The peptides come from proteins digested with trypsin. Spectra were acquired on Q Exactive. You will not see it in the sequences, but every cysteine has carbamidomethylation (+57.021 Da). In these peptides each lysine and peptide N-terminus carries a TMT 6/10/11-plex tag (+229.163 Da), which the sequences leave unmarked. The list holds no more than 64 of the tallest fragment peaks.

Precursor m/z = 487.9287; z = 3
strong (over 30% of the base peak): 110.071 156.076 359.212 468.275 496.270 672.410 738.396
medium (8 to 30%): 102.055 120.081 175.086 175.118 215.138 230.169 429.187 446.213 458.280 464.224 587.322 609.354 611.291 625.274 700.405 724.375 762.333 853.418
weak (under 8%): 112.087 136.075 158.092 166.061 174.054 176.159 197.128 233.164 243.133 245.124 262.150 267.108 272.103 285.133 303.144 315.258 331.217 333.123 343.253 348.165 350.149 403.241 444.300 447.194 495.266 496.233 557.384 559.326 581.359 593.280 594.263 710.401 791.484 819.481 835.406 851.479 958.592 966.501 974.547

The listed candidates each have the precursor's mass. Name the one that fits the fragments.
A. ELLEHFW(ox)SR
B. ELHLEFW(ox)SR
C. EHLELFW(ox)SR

Select C (EHLELFW(ox)SR). Count the b and y ions that match: 6 for A, 8 for B and 12 for C.

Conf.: 90%
Peak annotations: imm. E at 102.055, imm. H at 110.071, imm. R-NH3 at 112.087, imm. F at 120.081, y(1)-NH3 at 158.092, y(1) at 175.118, internal LE-CO at 215.138, tag ion at 230.169, internal LE at 243.133, y(2)-NH3 at 245.124, y(2) at 262.150, a(1) at 331.217, internal FW(ox) at 350.149, b(1) at 359.212, y(3)-H2O at 446.213, y(3)-NH3 at 447.194, y(3) at 464.224, a(2) at 468.275, b(2) at 496.270, a(3) at 581.359, y(4)-H2O at 593.280, y(4)-NH3 at 594.263, b(3) at 609.354, y(4) at 611.291, a(4) at 710.401, y(5) at 724.375, b(4) at 738.396, y(6)-H2O at 835.406, b(5) at 851.479, y(6) at 853.418, y(7) at 966.501